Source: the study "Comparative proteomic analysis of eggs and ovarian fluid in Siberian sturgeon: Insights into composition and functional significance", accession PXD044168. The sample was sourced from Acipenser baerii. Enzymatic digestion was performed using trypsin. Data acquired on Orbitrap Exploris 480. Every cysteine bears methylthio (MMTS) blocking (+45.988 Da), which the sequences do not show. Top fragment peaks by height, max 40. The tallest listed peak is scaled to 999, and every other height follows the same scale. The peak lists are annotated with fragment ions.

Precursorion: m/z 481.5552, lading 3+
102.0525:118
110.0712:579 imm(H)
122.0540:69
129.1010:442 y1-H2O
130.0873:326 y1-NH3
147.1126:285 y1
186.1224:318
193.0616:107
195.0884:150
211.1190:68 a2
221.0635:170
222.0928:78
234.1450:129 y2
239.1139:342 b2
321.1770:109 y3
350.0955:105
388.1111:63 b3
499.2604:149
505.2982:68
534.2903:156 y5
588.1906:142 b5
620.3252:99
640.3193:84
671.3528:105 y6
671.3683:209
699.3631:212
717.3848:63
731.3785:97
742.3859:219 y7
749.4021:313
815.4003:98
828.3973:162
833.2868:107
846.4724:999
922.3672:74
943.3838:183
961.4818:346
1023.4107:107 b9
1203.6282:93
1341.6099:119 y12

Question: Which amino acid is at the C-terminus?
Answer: Residue: lysine (K).

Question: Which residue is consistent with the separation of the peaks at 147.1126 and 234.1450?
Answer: The residue mass of serine (S) is 87.0320, which matches the gap of 87.0324.

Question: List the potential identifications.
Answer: THCAEIAHNVSSK (99%)

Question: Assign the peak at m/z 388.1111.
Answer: m/z 388.1111 is identified as b3, representing the first 3 residues (THC), charge 1+.